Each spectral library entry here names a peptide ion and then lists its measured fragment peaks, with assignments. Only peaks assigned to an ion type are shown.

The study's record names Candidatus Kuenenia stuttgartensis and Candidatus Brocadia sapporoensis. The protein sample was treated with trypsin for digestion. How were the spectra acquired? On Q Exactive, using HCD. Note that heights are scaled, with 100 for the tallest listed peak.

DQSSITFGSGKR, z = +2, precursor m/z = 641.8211
120.08	4	imm(F)
147.08	7	int(SS-CO)
157.06	9	int(SS-H2O)
173.13	26	int(SI-CO)
175.07	9	int(SS)
175.12	35	y1
183.11	6	int(SI-H2O)
186.12	5	int(GK)
187.14	4	int(IT-CO)
201.12	18	int(SI)
215.14	5	int(IT)
216.10	9	a2
226.08	20	b2-H2O
227.07	27	b2-NH3
244.09	97	b2
302.17	4	int(SIT)
313.11	20	b3-H2O
314.10	8	b3-NH3
331.12	16	b3
360.23	5	y3
400.15	21	b4-H2O
447.27	4	y4
487.26	5	y5-NH3
504.29	34	y5
651.36	44	y6
735.38	6	y7-NH3
752.40	100	y7
865.49	33	y8
952.52	37	y9
1021.54	6	y10-H2O
1039.55	71	y10
Match probability: 99%

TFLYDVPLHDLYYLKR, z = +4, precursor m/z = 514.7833
175.12	26	y1
197.13	9	int(VP)
201.12	12	int(DL-CO)
221.13	100	a2
229.12	8	int(DL)
249.13	25	b2
249.16	27	int(LY-CO)
251.10	5	int(YD-CO)
251.15	5	int(LH)
253.09	7	int(HD)
277.15	5	int(LY)
279.10	20	int(YD)
348.21	6	int(PLH)
392.18	11	int(LYD)
416.30	6	y3
554.30	30	y8(2+)
579.36	10	y4
659.37	29	y10(2+)
708.91	6	y11(2+)
739.38	5	int(PLHDLY)
742.43	9	y5
855.51	14	y6
970.53	26	y7
1107.59	16	y8
1220.68	5	y9
1317.74	7	y10
Match probability: 90%

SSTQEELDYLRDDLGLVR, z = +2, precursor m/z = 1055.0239
136.08	3	imm(Y)
157.11	2	y1-H2O
158.09	6	y1-NH3
175.07	5	b2
175.12	53	y1
212.10	5	int(TQ-H2O)
230.11	9	int(TQ)
241.08	2	int(EE-H2O)
257.16	9	y2-NH3
258.11	11	b3-H2O
259.09	2	int(EE)
274.19	6	y2
284.20	2	int(LGL)
359.16	3	int(TQE)
370.24	2	y3-NH3
386.17	4	b4-H2O
387.15	4	b4-NH3
387.27	3	y3
404.18	3	b4
427.27	3	y4-NH3
444.29	7	y4
488.20	3	int(TQEE)
515.21	3	b5-H2O
533.22	5	b5
540.35	3	y5-NH3
548.28	3	int(DYLR)
557.38	100	y5
610.34	61	y10(2+)
644.25	2	b6-H2O
662.26	3	b6
667.86	3	y11(2+)
672.40	27	y6
724.40	9	y12(2+)
769.42	3	y7-H2O
787.43	7	y7
788.92	6	y13(2+)
890.37	4	b8
926.50	7	y8-NH3
1039.59	5	y9-NH3
1046.02	10	p-H2O(2+)
1202.65	8	y10-NH3
1219.68	6	y10
1317.68	9	y11-NH3
1322.62	3	b11
1430.76	6	y12-NH3
1437.65	13	b12
1534.66	3	b13-H2O
1552.67	41	b13
1559.80	4	y13-NH3
1688.85	3	y14-NH3
1722.78	3	b15
1835.86	4	b16
1906.94	6	a17
1934.93	6	b17
Match probability: 99%

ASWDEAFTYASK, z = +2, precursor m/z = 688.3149
102.06	2	imm(E)
120.08	19	imm(F)
129.10	16	y1-H2O
130.09	6	y1-NH3
131.08	11	a2
136.08	15	imm(Y)
147.11	10	y1
159.08	11	b2
159.09	100	imm(W)
201.09	2	int(EA)
216.13	4	y2-H2O
219.11	2	int(AF)
234.15	18	y2
245.08	6	int(DE)
246.12	11	int(SW-CO)
249.12	2	int(FT)
256.11	4	int(SW-H2O)
265.12	4	int(TY)
274.12	9	int(SW)
302.12	11	int(WD)
302.15	2	int(AFT-H2O)
305.18	17	y3
316.12	10	int(DEA)
320.16	3	int(AFT)
327.15	7	b3-H2O
336.16	3	int(TYA)
389.14	4	int(SWD)
468.25	14	y4
483.22	2	int(AFTY)
569.30	15	y5
716.37	13	y6
787.40	13	y7
898.43	3	y8-H2O
916.44	11	y8
1013.45	2	y9-H2O
1031.47	17	y9
Match probability: 99%

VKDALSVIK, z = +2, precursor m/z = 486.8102
72.08	24	imm(V)
84.08	29	imm(K-NH3)
86.10	30	imm(L/I)
88.04	1	imm(D)
101.11	2	imm(K)
129.10	100	y1-H2O
130.09	9	y1-NH3
147.11	14	y1
228.17	3	b2
260.20	7	y2
272.16	2	int(ALS)
300.16	3	int(DAL)
359.27	2	y3
387.19	4	int(DALS)
428.76	3	y8-NH3(2+)
437.28	6	y8(2+)
446.30	3	y4
559.38	1	y5
614.35	2	b6
630.42	4	y6
727.45	1	y7-H2O
745.45	13	y7
873.55	2	y8
Match probability: 99%